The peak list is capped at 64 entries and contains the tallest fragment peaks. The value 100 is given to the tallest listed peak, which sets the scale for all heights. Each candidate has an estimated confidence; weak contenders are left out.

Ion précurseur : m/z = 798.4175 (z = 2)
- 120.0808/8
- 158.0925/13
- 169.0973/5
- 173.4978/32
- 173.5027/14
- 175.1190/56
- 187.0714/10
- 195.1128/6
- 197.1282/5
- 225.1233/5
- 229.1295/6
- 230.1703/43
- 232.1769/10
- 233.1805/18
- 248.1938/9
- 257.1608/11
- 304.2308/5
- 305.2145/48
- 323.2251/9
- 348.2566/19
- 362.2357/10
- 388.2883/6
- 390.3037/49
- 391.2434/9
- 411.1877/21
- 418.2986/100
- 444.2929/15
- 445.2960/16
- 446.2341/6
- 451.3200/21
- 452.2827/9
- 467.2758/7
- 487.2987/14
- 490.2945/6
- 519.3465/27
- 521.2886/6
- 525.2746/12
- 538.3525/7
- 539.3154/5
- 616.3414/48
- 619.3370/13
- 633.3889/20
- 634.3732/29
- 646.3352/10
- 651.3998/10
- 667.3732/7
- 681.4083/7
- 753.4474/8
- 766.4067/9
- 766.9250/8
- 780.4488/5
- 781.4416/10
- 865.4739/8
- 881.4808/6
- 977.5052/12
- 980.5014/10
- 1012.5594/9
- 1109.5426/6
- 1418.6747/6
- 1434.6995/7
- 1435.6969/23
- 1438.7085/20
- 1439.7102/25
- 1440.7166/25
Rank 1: [TMTpro]-GQEFVDEIQAR [secure, 99%]
Mods: a TMTpro tag on the N-terminus
Formula: C63[13C]7H111N17[15N]2O23
Calculated monoisotopic mass: 1594.8276 Da
Explained intensity: 26%
Backbone bonds with an ion: 8 of 10
Precursor neutral mass: 1594.820 Da
Order not fixed by the main ion series: I8-A10
Peak assignments: 120.0808 [immonium F]; 158.0925 [y1-NH3]; 175.1190 [y1]; 229.1295 [y2-NH3]; 305.2145 [intact tag]; 362.2357 [b1]; 487.2987 [y4]; 490.2945 [b2]; 616.3414 [y5]; 619.3370 [b3]; 766.4067 [b4]; 865.4739 [b5]; 977.5052 [y8]; 980.5014 [b6]; 1109.5426 [b7]

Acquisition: Organism of origin: Rattus norvegicus. Sample conditions: material: whole brain. The digest was prepared with trypsin. Fragment spectra were generated by HCD and measured on Orbitrap Fusion.